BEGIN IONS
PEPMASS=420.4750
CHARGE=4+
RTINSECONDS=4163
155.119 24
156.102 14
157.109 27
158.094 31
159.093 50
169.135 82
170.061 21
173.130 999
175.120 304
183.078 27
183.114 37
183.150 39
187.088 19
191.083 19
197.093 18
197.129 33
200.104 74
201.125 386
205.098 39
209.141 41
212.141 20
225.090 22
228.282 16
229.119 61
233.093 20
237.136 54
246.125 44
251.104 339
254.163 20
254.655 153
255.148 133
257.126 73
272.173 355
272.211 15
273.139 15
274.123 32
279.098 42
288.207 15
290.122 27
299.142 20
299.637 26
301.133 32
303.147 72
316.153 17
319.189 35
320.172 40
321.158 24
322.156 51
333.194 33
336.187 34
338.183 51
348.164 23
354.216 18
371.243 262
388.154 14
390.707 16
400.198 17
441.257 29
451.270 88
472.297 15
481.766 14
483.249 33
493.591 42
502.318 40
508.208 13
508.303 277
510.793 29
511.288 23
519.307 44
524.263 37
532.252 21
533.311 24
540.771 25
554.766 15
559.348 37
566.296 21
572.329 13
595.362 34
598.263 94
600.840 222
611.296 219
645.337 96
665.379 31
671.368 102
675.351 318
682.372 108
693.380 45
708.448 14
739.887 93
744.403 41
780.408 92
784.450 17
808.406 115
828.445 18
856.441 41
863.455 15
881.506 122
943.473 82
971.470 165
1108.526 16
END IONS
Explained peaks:
mz,ion
157.109,y1-H2O
158.094,y1-NH3
169.135,VP-CO internal
173.130,a2
175.120,y1
183.114,b2-H2O
197.129,VP internal
201.125,b2
209.141,HV-CO internal
229.119,LD internal
237.136,HV internal
251.104,DY-CO internal
254.163,y2-H2O
254.655,y4^2+
255.148,y2-NH3
272.173,y2
273.139,YH-CO internal
279.098,DY internal
301.133,YH internal
316.153,b3
320.172,YR internal
336.187,y5^2+
354.216,y3-NH3
371.243,y3
400.198,YHV internal
441.257,y7^2+
493.591,y11^3+
508.303,y4
510.793,y8-NH3^2+
519.307,y8^2+
598.263,DYYR internal
600.840,y9^2+
671.368,y5
682.372,y10^2+
739.887,y11^2+
784.450,y6
881.506,y7
Match: SLDYYRPIYHVPR - very strong
Modifications: none; Monoisotopic mass: 1677.8627 Da; Bonds covered: 11 of 12; From protein: Myofilin variant A (778476, A0A8R2C704); Location: 103-115; Taxon: Bombyx mori; Order taken from the database: S1-L2

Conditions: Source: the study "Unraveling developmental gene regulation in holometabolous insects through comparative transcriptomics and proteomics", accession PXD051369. Species sampled: Bombyx mori. Recorded for this sample: material: whole animal; time: egg, freshly laid (white); stage: egg. Proteins were cut into peptides with trypsin. MS/MS on Orbitrap Exploris 480, fragmentation by HCD.